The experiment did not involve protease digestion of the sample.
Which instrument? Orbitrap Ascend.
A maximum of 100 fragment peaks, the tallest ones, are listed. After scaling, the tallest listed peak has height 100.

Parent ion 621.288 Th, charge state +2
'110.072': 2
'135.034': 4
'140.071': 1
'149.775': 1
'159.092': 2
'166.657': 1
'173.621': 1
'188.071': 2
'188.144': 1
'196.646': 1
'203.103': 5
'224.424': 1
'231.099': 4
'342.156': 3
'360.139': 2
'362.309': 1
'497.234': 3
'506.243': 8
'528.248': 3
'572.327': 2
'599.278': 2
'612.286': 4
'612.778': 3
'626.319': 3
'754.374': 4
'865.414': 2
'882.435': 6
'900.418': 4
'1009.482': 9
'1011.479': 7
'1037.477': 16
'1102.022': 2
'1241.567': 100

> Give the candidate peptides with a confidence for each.
  TEEQQQRHW [99%]

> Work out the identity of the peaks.
110.072: H immonium
159.092: W immonium
203.103: a2
231.099: b2
342.156: y2
360.139: b3
497.234: y7-18(2+)
506.243: y7(2+)
612.286: precursor-18(2+)
612.778: precursor-17(2+)
626.319: y4
754.374: y5
865.414: y6-17
882.435: y6
900.418: b7
1009.482: a8
1011.479: y7
1037.477: b8
1241.567: precursor

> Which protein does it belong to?
Interferon regulatory factor 2-binding protein 1 (IRF2BP1, Q8IU81), residues 397 to 405.

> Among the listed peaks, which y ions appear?
y2, y4, y5, y6 and y7.